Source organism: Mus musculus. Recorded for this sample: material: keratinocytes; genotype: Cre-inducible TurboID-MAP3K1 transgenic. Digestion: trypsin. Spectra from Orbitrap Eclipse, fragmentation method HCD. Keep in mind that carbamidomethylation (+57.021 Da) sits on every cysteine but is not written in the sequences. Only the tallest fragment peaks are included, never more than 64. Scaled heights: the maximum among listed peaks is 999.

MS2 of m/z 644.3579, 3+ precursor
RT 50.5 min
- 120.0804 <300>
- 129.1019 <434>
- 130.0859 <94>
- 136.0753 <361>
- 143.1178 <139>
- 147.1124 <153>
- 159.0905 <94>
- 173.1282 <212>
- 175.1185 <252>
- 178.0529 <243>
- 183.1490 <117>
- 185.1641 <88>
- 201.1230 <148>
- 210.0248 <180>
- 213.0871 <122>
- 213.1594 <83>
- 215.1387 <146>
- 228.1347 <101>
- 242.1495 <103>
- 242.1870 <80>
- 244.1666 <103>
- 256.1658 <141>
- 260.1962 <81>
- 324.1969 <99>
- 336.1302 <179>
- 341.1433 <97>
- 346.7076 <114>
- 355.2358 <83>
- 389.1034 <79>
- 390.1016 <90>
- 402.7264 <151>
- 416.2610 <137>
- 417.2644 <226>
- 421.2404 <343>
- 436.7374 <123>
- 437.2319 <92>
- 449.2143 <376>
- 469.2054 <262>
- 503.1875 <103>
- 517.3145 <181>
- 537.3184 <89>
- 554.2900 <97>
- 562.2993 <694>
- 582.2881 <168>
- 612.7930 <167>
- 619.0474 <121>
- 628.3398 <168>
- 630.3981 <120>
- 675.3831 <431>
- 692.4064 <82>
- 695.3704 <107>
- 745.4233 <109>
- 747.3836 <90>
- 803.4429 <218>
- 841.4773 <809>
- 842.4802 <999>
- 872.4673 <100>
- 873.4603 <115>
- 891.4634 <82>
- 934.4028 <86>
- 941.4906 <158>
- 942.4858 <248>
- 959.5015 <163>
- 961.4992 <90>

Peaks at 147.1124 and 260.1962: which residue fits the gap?
Gap of 113.0838 observed, consistent with residue mass 113.0841 for leucine or isoleucine (L/I).

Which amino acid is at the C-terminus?
K, lysine.

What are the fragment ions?
147.1124: y1 +K | 260.1962: y2 +L | 841.4773: y7 | 421.2404: y7++ | 336.1302: b3 +(pyro)-QSH | 449.2143: b4 +L | 562.2993: b5 +L | 675.3831: b6 +L | 803.4429: b7 +Q | 129.1019: y1-H2O | 130.0859: y1-NH3 | 242.1870: y2-H2O | 872.4673: b8-H2O | 436.7374: b8-H2O++ | 437.2319: b8-NH3++ | 959.5015: b9-H2O | 341.1433: internal PDQ | 355.2358: internal LLQ | 469.2054: internal PDQQ | 582.2881: internal PDQQL | 695.3704: internal PDQQLL

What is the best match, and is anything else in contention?
(pyro)-QSHLLLQSSLPDQQLLK (secure)

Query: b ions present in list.
b3, b4, b5, b6 and b7.

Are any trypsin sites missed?
None present.

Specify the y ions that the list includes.
y1, y2 and y7.

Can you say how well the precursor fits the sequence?
Theoretical m/z = 644.3581, thus error = -0.3 ppm.